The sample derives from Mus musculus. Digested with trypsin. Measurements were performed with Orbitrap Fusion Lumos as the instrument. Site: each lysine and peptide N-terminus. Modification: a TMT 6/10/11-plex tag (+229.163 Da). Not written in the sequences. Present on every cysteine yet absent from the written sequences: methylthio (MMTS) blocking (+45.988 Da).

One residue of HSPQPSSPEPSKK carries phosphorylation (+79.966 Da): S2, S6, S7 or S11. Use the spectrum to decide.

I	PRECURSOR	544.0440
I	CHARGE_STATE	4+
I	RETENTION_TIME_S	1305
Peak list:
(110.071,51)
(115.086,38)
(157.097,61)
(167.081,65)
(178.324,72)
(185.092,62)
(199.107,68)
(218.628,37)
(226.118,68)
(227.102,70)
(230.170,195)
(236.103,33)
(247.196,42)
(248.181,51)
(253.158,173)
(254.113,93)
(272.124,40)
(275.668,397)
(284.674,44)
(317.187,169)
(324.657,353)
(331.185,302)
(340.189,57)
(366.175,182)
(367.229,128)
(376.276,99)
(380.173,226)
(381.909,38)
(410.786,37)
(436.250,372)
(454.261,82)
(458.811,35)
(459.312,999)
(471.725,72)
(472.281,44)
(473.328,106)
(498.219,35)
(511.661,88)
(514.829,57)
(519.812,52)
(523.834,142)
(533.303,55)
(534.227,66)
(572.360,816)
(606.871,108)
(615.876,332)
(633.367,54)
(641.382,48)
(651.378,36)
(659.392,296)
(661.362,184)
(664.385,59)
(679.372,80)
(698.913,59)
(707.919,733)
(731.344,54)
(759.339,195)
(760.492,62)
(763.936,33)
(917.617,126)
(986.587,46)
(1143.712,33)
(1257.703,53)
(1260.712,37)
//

The signal assigned to b4++ at 380.173, y8++ at 659.392 and y9++ at 707.919 is compatible with S2 and not with S6. The observation of y7++ at 615.876, y8++ at 659.392 and y9++ at 707.919 is consistent with S2 and inconsistent with S7. The modification must be on S2, not on S11, to fit y4++ at 459.312, y6++ at 572.360 and y9++ at 707.919. Answer: S2 (HS(+79.97)PQPSSPEPSKK).

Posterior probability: 99%
Fragment ions: 110.071 imm H, 157.097 PS-CO internal, 167.081 PS-H2O internal, 185.092 PS internal, 199.107 PE-CO internal, 218.628 b2-H3PO4++, 226.118 PQ internal, 227.102 PE internal, 230.170 intact tag, 254.113 PSS-H2O internal, 272.124 PSS internal, 331.185 b4-H3PO4++, 367.229 b1+, 376.276 y1+, 380.173 b4++, 381.909 y6+++, 410.786 y3++, 436.250 b2-H3PO4+, 459.312 y4++, 472.281 y9+++, 498.219 PSSPE internal, 514.829 y5-H2O++, 523.834 y5++, 533.303 b3-H3PO4+, 534.227 b2+, 572.360 y6++, 606.871 y7-H2O++, 615.876 y7++, 659.392 y8++, 661.362 b4-H3PO4+, 698.913 y9-H2O++, 707.919 y9++, 731.344 a4+, 759.339 b4+, 917.617 y4+, 1143.712 y6+